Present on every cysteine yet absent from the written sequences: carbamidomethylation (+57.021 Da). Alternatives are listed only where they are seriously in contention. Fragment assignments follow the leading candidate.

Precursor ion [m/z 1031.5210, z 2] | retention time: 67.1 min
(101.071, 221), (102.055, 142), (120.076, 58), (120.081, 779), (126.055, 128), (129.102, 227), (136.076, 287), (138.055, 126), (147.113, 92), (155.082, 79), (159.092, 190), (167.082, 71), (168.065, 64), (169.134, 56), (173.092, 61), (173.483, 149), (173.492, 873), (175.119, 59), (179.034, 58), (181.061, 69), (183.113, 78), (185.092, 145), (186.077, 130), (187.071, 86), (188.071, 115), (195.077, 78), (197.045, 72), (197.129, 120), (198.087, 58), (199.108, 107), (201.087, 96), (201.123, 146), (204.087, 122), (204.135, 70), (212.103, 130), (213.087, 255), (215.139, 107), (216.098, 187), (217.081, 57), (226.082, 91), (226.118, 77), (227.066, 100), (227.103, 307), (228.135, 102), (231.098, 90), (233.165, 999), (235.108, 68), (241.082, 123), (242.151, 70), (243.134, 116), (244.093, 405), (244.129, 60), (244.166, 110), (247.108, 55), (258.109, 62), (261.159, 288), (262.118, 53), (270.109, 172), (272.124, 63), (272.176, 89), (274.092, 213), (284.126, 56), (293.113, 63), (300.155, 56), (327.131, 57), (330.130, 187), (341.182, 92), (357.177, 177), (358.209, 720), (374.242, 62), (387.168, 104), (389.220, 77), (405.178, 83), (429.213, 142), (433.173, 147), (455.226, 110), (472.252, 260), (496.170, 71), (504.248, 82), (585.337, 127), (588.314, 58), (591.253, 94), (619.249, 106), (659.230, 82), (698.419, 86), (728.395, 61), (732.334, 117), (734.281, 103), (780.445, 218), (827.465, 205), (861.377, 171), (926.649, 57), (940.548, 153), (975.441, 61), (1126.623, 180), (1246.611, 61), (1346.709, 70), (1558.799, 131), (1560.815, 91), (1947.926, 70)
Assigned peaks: {"y1 +K": 147.11, "y3 +PN": 358.21, "y4 +N": 472.25, "y5 +L": 585.34, "y6 +I": 698.42, "y7 +E": 827.47, "y8 +I": 940.55, "y9 +W": 1126.62, "y11 +GY": 1346.71, "y13 +PD": 1558.80, "b2 +FI": 261.16, "b3 +Q": 389.22, "b4 +D": 504.25, "y1-H2O": 129.10, "y2-NH3": 244.13, "y3-NH3": 341.18, "y4-NH3": 455.23, "a2": 233.17, "internal PDG": 270.11, "internal IQD": 357.18, "internal WIE": 429.21, "internal PDGY": 433.17, "internal PDGYW": 619.25, "internal PDGYWI": 732.33, "imm. Q": 101.07, "imm. E": 102.06, "imm. F": 120.08, "imm. Y": 136.08, "imm. W": 159.09}
First choice: FIQDPDGYWIEILNPNK
Confidence in the match: firm, 99%
Formula: C97H140N22O28
Monoisotopic mass: 2061.0207 Da
Precursor error: +3.3 ppm
Matched intensity: 44%
Bond coverage: 12 of 16
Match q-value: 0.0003
Protein match: Lactoylglutathione lyase (GLO1, Q04760)
Observed mass: 2061.027 Da
Cleavage: one end was not made by the enzyme
Residues the ladder does not order: F1-I2, P5-D6, G7-Y8, P15-N16

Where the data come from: The sample analysed here came from Homo sapiens. The peptides result from digestion with trypsin. Spectra were recorded on Orbitrap Fusion using HCD fragmentation.